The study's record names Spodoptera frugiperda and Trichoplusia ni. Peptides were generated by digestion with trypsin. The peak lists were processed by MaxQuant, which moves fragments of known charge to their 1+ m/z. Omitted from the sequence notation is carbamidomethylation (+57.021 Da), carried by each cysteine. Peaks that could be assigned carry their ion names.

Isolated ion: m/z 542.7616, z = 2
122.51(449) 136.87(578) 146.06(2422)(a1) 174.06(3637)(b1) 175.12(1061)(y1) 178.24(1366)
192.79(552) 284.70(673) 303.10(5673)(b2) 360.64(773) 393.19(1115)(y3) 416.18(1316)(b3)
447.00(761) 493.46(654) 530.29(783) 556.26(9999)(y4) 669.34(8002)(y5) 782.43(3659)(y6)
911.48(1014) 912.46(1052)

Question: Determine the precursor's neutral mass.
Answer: (m/z − 1.00728) × 2 = 1083.509 Da.

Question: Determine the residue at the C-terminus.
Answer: R, arginine.

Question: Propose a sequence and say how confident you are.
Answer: [Acetyl]-MELIYSMR [secure]

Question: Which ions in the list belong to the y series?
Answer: y1, y3, y4, y5 and y6.

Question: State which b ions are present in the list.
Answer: b1, b2 and b3.

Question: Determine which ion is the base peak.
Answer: What appears at m/z 556.26 is y4, namely the last 4 residues (YSMR), charge 1+.

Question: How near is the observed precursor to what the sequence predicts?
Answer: The m/z should be 542.7619 in theory, so the error is -0.6 ppm.